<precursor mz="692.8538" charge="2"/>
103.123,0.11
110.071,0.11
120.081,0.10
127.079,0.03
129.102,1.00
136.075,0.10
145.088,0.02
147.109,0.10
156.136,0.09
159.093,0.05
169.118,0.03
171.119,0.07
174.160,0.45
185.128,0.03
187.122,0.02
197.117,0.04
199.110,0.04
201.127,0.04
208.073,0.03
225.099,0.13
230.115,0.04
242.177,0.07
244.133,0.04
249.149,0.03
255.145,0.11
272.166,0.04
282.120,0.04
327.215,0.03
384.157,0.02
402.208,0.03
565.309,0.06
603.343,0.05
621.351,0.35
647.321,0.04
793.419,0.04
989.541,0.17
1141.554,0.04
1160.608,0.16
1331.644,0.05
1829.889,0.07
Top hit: SHGNPVIDYLNR
Est. probability: 85%
Lower-ranked matches: something else, probability 15%
Modified residues: none
Calculated monoisotopic mass: 1383.6895 Da
Mass error: +2.6 ppm
Matched intensity: 20%
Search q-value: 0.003
Observed mass: 1383.693 Da
Residues the ladder does not order: S1-H2, P5-V6, I7-D8, Y9-R12
Matched peaks: 110.071 [imm. H], 136.075 [imm. Y], 225.099 [b2], 282.120 [b3], 565.309 [y4], 793.419 [y6], 989.541 [y8], 1160.608 [y10]

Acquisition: Digestion enzyme: trypsin.